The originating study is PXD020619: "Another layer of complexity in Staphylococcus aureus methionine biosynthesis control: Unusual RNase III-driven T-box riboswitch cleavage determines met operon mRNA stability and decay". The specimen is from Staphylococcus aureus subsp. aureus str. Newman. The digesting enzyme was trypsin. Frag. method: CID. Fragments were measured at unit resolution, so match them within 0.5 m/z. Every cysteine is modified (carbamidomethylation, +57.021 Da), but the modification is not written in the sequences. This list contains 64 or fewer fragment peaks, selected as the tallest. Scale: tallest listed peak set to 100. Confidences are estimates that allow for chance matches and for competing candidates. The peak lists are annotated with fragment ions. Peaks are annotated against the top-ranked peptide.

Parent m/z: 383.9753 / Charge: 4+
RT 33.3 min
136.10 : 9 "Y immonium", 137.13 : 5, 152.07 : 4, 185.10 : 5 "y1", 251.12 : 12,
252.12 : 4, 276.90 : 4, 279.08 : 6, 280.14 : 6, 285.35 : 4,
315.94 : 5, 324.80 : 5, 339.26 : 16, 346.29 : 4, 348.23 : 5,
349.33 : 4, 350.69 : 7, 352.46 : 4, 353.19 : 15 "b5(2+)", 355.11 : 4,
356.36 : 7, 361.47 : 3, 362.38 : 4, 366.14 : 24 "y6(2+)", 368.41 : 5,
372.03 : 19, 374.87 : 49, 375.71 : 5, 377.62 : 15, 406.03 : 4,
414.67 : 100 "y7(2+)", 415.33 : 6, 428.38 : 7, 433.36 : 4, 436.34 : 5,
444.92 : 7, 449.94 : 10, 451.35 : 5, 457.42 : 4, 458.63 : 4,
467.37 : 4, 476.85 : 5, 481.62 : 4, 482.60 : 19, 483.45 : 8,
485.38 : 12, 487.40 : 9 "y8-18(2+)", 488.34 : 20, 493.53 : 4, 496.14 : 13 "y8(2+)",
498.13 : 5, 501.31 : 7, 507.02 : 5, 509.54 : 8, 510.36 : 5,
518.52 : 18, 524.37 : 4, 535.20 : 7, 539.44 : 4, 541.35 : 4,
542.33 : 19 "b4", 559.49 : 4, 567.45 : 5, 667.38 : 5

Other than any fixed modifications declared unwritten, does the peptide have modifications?
Yes, record a heavy SILAC label on K1, a heavy SILAC label on K8 and a heavy SILAC label on R12.

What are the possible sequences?
K(+8.01)YNQYPTK(+8.01)PVIR(+10.01)
How sure: high, 90%
Other possibilities: nothing close

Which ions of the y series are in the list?
y1, y6, y7 and y8.

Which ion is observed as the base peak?
m/z 414.67 represents y7(2+), namely the last 7 residues (PTKPVIR), charge 2+.

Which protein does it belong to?
Dihydrolipoyllysine-residue succinyltransferase component of 2-oxoglutarate dehydrogenase complex (odhB, Q99U75), residues 182 to 193.